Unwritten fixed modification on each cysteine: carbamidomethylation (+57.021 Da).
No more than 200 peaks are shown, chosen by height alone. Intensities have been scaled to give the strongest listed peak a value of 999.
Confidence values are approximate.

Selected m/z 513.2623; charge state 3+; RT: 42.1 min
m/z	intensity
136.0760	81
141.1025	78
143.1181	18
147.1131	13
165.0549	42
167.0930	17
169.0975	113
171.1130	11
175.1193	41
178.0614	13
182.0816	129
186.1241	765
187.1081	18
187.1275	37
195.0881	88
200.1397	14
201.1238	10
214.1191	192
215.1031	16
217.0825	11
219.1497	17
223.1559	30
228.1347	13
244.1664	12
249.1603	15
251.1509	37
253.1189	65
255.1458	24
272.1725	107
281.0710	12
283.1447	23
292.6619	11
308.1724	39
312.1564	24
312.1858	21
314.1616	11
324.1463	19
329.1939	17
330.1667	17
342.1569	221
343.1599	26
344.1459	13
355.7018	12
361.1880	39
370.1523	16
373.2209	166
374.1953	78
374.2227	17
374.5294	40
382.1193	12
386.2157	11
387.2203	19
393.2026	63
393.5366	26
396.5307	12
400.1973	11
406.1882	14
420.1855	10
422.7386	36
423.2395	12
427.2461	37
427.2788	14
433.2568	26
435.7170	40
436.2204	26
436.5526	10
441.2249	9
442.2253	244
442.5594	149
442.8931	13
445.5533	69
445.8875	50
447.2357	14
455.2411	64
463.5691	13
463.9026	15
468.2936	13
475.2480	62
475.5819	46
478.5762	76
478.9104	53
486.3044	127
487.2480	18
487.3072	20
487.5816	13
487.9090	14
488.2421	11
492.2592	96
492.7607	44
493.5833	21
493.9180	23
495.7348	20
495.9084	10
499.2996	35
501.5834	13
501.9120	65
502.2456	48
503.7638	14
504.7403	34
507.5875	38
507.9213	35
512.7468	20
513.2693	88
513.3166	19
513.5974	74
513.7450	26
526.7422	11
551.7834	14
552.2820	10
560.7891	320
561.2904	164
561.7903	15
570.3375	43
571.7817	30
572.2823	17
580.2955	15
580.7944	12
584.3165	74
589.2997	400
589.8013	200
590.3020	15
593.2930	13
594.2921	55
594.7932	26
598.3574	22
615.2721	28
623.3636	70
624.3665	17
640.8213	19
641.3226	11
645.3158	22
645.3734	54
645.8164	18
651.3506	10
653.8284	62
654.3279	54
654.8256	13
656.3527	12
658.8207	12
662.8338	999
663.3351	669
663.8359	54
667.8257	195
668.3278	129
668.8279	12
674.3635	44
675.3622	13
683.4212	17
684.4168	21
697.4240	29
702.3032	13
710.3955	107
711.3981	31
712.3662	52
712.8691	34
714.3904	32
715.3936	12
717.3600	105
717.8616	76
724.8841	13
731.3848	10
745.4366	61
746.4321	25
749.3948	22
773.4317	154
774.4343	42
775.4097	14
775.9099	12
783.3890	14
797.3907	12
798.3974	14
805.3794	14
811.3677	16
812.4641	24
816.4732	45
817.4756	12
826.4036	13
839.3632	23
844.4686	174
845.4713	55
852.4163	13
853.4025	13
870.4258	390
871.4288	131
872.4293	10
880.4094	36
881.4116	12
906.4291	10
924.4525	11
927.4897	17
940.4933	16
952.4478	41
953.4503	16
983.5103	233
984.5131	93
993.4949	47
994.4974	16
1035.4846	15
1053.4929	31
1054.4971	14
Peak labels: int GH-CO at 167.09, y(1) at 175.12, a(2) at 186.12, a(2) iso1 at 187.13, int GH at 195.09, b(2) at 214.12, int HI-CO at 223.16, int HI at 251.15, y(2)-NH3 at 255.15, y(2) at 272.17, int GHI at 308.17, y(5)^2 at 312.19, int FGH at 342.16, int FGH iso1 at 343.16, y(6)^2 at 355.70, b(3) at 361.19, y(3) at 373.22, y(3) iso1 at 374.22, y(10)^3 at 393.20, y(10)^3 iso1 at 393.54, b(4)-H2O at 400.20, y(7)^2 at 435.72, y(7)^2 iso1 at 436.22, int VFGH at 441.22, y(11)^3 at 442.23, y(11)^3 iso1 at 442.56, y(11)^3 iso2 at 442.89, int FGHI at 455.24, y(4)-H2O at 468.29, y(12)^3 at 475.25, y(12)^3 iso1 at 475.58, y(4) at 486.30, y(4) iso1 at 487.31, y(8)^2 at 492.26, y(8)^2 iso1 at 492.76, precursor-NH3^3 at 507.59, precursor-NH3^3 iso1 at 507.92, b(9)^2 at 526.74, y(9)-H2O^2 at 551.78, y(9)-H2O^2 iso1 at 552.28, y(9)^2 at 560.79, y(9)^2 iso1 at 561.29, y(9)^2 iso2 at 561.79, y(10)-H2O^2 at 580.30, y(10)-H2O^2 iso1 at 580.79, y(10)^2 at 589.30, y(10)^2 iso1 at 589.80, y(10)^2 iso2 at 590.30, y(5) at 623.36, y(5) iso1 at 624.37, y(11)-H2O^2 at 653.83, y(11)-H2O^2 iso1 at 654.33, y(11)-H2O^2 iso2 at 654.83, y(11)^2 at 662.83, y(11)^2 iso1 at 663.34, y(11)^2 iso2 at 663.84, y(6) at 710.40, y(6) iso1 at 711.40, y(12)^2 at 712.37, y(12)^2 iso1 at 712.87, y(7)-H2O at 852.42, y(7)-NH3 at 853.40, y(7) at 870.43, y(7) iso1 at 871.43, y(7) iso2 at 872.43, y(8) at 983.51, y(8) iso1 at 984.51
Matches: {"NVFGHICSHLTPR": "99%"}
PTMs: only the fixed ones
Molecular formula: C67H104N22O18S
Calculated mass: 1536.7620 Da
Precursor error: +2.0 ppm
Intensity explained: 63%

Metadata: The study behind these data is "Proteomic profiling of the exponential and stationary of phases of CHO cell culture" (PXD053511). Species: Cricetulus griseus. Proteins were cut into peptides with trypsin. Spectra from Orbitrap Eclipse, fragmentation method HCD.